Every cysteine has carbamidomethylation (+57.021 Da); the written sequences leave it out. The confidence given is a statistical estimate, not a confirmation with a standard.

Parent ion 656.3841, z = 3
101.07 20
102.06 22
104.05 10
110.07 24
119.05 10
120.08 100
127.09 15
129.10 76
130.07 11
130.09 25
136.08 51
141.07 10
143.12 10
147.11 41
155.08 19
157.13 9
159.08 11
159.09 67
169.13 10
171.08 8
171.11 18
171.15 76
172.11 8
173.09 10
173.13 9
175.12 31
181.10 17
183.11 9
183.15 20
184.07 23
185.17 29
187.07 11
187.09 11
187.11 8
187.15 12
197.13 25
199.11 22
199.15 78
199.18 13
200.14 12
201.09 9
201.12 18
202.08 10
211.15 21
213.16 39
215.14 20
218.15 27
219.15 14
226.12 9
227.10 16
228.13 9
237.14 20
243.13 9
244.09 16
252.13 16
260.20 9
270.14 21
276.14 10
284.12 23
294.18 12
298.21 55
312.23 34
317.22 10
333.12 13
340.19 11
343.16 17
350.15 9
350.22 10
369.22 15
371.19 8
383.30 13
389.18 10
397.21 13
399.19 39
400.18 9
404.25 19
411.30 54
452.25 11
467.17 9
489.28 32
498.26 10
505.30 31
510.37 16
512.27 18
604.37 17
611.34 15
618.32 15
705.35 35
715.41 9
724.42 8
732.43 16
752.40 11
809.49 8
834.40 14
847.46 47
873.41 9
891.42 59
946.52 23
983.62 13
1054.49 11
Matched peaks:
Q immonium	101.07
E immonium	102.06
y1-H2O	129.10
y1-NH3	130.09
y1	147.11
a2	171.15
b2	199.15
y2-H2O	200.14
y2-NH3	201.12
y2	218.15
int. PTA-H2O	252.13
int. PTA	270.14
b3	298.21
int. VVL	312.23
y3	317.22
int. VDQ	343.16
int. VPTA	369.22
a4	383.30
int. PTAE	399.19
y4	404.25
b4	411.30
y5	505.30
b5	510.37
y6	604.37
int. PTAELV	611.34
y7-NH3	715.41
y7	732.43
y8	847.46
y9	946.52
Rank 1: VVVLVPTAELVDQVTSVAK - high, 99%
PTMs: none
Chemical formula: C89H155N21O28
Precursor mass error: -2.3 ppm
Intensity explained: 41%
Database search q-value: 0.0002
From protein: ATP-dependent RNA helicase mrh4, mitochondrial (drh-15, Q7SBR1)
Species: Neurospora crassa
Order taken from the database: P6-L10

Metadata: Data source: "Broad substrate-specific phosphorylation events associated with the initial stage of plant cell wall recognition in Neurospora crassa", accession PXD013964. Derived from Neurospora crassa. Sample conditions: strain: FGSC 2489; genotype: wild type; medium: Vogel's salts, pre-grown on 2% sucrose; treatment: cellobiose; dose: 0.5%; time: 2 minute. The sample was digested using trypsin. Instrument | Q Exactive.